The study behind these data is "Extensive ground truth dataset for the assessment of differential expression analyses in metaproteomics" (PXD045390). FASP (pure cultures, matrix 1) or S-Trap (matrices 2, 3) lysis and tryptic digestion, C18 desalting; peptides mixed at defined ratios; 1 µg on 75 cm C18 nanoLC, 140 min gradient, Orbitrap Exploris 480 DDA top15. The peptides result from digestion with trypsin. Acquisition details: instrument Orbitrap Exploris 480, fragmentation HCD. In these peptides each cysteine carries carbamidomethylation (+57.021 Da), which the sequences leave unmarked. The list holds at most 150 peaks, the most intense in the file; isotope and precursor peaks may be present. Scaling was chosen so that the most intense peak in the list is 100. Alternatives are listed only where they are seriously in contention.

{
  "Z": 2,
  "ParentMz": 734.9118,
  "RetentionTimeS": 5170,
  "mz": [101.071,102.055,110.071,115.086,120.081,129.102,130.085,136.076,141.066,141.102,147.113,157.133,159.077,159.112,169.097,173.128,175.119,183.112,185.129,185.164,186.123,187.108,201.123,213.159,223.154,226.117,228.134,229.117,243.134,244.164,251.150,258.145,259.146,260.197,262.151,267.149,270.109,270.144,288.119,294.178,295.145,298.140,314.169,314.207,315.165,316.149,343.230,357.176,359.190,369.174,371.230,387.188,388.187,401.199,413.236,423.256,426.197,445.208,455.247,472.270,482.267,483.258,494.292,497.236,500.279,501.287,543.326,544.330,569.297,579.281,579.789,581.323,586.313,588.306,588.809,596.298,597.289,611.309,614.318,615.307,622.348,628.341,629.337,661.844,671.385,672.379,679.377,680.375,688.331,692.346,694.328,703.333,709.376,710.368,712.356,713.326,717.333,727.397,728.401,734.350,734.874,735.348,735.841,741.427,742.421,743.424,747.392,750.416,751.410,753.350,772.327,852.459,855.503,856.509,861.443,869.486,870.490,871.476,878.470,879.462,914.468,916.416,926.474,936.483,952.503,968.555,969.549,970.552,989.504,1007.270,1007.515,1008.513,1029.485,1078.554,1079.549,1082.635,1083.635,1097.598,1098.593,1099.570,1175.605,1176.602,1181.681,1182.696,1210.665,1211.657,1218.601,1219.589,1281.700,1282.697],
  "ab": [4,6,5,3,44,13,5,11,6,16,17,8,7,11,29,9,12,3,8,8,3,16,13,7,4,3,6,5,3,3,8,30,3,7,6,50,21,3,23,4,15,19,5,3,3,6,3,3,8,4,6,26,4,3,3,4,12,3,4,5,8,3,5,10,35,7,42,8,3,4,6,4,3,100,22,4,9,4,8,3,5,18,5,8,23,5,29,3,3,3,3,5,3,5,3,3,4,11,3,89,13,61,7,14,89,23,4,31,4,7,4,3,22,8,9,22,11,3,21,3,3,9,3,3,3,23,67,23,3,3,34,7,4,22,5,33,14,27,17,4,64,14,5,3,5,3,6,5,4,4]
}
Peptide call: ASEVLNIAQPALSR (secure)
Mods: none | Monoisotopic mass: 1467.8045 Da | Error: +3.1 ppm | Share of listed intensity explained: 29% | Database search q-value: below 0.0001 | Measured neutral mass: 1467.809 Da
Fragment matches:
742.421,y(7)+
969.549,y(9)+
543.326,y(5)+
1082.635,y(10)+
387.188,b(4)+
970.552,y(9)+ 13C
288.119,b(3)+
671.385,y(6)+
743.424,y(7)+ 13C
855.503,y(8)+
270.109,b(3)-H2O+
298.140,internal SEV-H2O
1083.635,y(10)+ 13C
175.119,y(1)+
727.397,b(7)+
597.289,b(6)-NH3+
482.267,b(5)-H2O+
544.330,y(5)+ 13C
614.318,b(6)+
856.509,y(8)+ 13C
159.077,b(2)+
141.066,b(2)-H2O+
262.151,y(2)+
102.055,immonium E
316.149,internal SEV
710.368,b(7)-NH3+
369.174,b(4)-H2O+
101.071,immonium Q
728.401,b(7)+ 13C
Probable second peptide in the scan: FFPAEQAGGAAYLK [z=2] - y(1)+ 147.113, y(2)+ 260.197, b(2)+ 295.145, y(7)+ 679.377, y(8)+ 750.416, y(9)+ 878.470, y(10)+ 1007.515, y(11)+ 1078.554, y(12)+ 1175.605